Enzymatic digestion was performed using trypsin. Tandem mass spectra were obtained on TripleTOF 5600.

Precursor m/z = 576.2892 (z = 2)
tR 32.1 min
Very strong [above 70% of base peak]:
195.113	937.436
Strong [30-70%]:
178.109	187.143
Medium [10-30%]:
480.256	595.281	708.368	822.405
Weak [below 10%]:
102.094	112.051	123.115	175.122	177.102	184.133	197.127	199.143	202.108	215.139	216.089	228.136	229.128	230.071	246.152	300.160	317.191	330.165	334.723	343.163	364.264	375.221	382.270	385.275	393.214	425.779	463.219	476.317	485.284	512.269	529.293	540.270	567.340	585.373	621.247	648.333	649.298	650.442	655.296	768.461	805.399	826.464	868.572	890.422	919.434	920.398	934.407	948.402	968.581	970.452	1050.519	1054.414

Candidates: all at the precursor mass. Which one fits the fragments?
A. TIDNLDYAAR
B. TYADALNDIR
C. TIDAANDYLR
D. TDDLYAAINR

A, sequence TIDNLDYAAR. The b and y ion matches total 11 for A, 2 for B, 6 for C and 2 for D.

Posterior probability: 0.99
Peaks accounted for: 175.12 (y1+); 187.14 (a2+); 197.13 (b2-H2O+); 215.14 (b2+); 228.14 (internal NL); 229.13 (y2-NH3+); 246.15 (y2+); 317.19 (y3+); 330.17 (b3+); 343.16 (internal IDN); 463.22 (internal LDYA); 480.26 (y4+); 540.27 (b5-NH3+); 595.28 (y5+); 655.30 (b6-NH3+); 708.37 (y6+); 822.41 (y7+); 919.43 (y8-H2O+); 920.40 (y8-NH3+); 937.44 (y8+); 1050.52 (y9+)